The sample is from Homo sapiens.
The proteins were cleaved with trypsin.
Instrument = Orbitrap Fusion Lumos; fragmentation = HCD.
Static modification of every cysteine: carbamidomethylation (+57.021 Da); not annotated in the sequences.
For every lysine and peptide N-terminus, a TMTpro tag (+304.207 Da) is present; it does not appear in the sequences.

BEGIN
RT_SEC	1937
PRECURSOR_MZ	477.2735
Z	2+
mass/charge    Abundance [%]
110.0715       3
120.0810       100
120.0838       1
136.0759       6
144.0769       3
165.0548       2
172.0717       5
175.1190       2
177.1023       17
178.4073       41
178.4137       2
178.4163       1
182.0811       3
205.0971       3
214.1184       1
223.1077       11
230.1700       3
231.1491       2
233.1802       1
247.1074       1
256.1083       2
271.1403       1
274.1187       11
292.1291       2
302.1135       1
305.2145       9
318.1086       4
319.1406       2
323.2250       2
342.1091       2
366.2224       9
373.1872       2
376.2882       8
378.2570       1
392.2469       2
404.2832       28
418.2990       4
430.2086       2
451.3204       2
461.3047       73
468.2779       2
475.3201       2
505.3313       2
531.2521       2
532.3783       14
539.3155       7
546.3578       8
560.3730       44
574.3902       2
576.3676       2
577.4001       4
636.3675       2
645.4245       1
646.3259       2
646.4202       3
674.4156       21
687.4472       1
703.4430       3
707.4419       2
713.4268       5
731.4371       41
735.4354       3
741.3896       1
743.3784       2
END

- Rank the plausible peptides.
  VGVNGFG 90%

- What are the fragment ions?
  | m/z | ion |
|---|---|
| 223.1077 | y2 |
| 404.2832 | b1 |
| 461.3047 | b2 |
| 560.3730 | b3 |
| 674.4156 | b4 |
| 731.4371 | b5 |
| 205.0971 | y2-H2O |
| 713.4268 | b5-H2O |
| 376.2882 | a1 |
| 532.3783 | a3 |
| 646.4202 | a4 |
| 703.4430 | a5 |
| 144.0769 | NG-CO internal |
| 172.0717 | NG internal |
| 214.1184 | VN internal |
| 271.1403 | GVN internal |
| 319.1406 | NGF internal |
| 120.0810 | imm(F) |
| 305.2145 | tag ion |

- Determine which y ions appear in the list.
  y2.

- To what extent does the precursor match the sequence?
  Against the calculated m/z of 477.2724, the error is +2.3 ppm.

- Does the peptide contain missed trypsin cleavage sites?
  No, none.